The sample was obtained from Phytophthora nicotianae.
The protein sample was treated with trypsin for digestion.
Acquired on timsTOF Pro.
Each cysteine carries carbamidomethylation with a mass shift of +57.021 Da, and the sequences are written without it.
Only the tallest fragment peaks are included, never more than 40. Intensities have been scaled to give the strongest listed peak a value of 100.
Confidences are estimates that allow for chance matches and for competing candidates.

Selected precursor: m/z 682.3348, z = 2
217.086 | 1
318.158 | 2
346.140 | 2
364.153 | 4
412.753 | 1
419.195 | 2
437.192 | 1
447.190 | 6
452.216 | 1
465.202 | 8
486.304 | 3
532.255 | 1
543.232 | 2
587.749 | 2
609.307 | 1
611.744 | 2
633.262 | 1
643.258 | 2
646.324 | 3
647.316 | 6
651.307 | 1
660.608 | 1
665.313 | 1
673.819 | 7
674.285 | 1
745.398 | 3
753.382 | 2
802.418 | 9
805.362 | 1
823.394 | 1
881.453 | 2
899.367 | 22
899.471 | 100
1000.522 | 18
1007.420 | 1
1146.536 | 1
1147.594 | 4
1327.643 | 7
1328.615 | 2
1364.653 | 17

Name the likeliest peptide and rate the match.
{"ESFTPGVCEPIK": "99%"}

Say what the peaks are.
217.086 is b2, 346.140 is b3-H2O, 364.153 is b3, 447.190 is b4-H2O, 465.202 is b4, 609.307 is y11-NH3++, 646.324 is y5, 673.819 is precursor-NH3++, 745.398 is y6, 802.418 is y7, 881.453 is y8-H2O, 899.471 is y8, 1000.522 is y9, 1007.420 is b9, 1147.594 is y10

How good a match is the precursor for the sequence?
We calculate m/z 682.3318, so the error is +4.5 ppm.

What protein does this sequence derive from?
cathepsin X (AM587_10013602, A0A0W8CD52), residues 478 to 489; the same sequence is also encoded elsewhere (other genes: 2).

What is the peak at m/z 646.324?
m/z 646.324 is due to y5, that is, the last 5 residues (CEPIK), charge 1+.

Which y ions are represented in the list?
y5, y6, y7, y8, y9 and y10.